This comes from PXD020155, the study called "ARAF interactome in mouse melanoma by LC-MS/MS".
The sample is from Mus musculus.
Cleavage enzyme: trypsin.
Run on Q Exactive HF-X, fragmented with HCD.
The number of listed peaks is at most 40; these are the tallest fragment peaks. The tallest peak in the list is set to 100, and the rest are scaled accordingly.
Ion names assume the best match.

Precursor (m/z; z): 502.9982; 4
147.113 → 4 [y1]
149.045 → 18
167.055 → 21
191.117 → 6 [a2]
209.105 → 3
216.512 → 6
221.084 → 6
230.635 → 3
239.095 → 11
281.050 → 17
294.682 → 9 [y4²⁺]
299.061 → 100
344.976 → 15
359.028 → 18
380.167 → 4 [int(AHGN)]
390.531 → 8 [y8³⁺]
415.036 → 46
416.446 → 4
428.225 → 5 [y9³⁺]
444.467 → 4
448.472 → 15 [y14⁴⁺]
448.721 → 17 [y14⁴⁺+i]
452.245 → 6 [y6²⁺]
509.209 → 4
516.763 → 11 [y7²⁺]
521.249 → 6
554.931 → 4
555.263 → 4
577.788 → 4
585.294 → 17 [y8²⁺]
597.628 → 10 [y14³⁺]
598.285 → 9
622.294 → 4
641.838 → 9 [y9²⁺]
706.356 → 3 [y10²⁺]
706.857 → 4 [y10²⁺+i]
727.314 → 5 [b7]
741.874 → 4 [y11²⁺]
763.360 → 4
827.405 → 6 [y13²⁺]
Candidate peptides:
* FAHGNAELHEWEERRK, probability 99%
Modified residues: none; Chemical formula: C88H129N29O26; Error: -1.3 ppm; Explained intensity: 31%; Source protein: C3H1-type domain-containing protein (Zc3h7a, Q3UBH9); Protein's organism: Mus musculus